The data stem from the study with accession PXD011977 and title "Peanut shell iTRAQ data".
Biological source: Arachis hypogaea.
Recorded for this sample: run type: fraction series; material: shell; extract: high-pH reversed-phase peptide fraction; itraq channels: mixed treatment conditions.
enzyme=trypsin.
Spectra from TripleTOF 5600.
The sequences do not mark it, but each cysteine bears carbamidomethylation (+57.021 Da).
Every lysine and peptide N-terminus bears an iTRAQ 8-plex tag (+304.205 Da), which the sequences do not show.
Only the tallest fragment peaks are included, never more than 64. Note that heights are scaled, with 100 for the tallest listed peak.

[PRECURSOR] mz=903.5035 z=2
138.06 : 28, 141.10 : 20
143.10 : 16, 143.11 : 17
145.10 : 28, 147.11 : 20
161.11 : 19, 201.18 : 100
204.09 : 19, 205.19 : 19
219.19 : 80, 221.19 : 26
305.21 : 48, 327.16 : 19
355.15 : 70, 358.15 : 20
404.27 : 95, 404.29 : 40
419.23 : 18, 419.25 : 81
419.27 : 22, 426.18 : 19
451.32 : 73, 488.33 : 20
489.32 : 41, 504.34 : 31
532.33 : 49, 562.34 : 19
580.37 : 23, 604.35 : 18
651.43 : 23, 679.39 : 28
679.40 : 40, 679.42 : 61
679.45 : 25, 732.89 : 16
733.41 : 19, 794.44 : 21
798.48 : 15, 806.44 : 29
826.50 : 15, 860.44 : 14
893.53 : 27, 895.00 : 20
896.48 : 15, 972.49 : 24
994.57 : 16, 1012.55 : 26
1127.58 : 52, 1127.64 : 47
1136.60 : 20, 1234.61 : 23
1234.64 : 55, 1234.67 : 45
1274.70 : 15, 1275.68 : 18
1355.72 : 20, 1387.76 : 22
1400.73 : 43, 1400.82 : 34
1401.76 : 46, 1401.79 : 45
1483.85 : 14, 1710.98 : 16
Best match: NLFFSVDVEK, probability 99%
Modifications: only the fixed ones; Share of listed intensity explained: 33%; Backbone bonds with an ion: 7 of 9; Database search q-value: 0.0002; From protein: UDP-glucose 6-dehydrogenase (Ahy_A05g024206, A0A445D5C7); Location: 65-74; Species: Arachis hypogaea; Measured neutral mass: 1804.992 Da; Stretches of unproven order: F4-S5, V6-D7
Assigned peaks:
  419.25 b1
  451.32 y1
  679.42 y3
  1127.58 b7
  532.33 b2
  305.21 tag ion
  1127.64 y7
  679.40 b3
  504.34 a2
  893.53 y5
  651.43 a3
  580.37 y2
  1387.76 y9
  895.00 parent-NH3 2+
  1355.72 b9
  562.34 y2-H2O
  994.57 b6-H2O
  896.48 b5-NH3
  1274.70 y8